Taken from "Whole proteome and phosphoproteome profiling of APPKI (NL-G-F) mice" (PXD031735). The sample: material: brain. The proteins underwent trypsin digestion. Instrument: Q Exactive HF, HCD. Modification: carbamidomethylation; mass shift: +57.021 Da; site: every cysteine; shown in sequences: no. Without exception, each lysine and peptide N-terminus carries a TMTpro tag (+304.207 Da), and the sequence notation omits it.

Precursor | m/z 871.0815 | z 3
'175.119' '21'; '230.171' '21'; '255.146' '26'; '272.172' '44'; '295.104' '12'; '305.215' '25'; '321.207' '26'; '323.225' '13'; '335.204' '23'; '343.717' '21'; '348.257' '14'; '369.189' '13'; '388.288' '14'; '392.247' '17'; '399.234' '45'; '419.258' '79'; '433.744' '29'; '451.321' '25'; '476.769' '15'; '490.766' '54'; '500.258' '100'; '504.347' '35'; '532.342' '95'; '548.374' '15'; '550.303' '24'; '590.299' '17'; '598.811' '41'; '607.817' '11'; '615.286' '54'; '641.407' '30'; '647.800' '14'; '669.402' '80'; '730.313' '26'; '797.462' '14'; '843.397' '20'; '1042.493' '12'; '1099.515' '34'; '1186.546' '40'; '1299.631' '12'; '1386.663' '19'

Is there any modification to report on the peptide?
Yes, this peptide carries phosphorylation on S5.

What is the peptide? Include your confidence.
NLHQS(ph)NFSLSGAQIDDNNPR [0.99]

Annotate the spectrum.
{"175.119": "y1", "272.172": "y2", "500.258": "y4", "615.286": "y5", "730.313": "y6", "843.397": "y7", "1042.493": "y9", "1099.515": "y10", "1186.546": "y11", "1299.631": "y12", "1386.663": "y13", "419.258": "b1", "532.342": "b2", "669.402": "b3", "335.204": "b3++", "797.462": "b4", "399.234": "b4++", "255.146": "y2-NH3", "369.189": "y3-NH3", "433.744": "b5-H3PO4++", "490.766": "b6-H3PO4++", "607.817": "b8-H3PO4++", "647.800": "b8-H2O++", "504.347": "a2", "641.407": "a3", "305.215": "whole tag"}

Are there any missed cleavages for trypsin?
The peptide contains none.

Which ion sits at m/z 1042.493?
m/z 1042.493, ion y9, the last 9 residues (AQIDDNNPR), charge 1+.

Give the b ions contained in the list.
b1, b2, b3 and b4.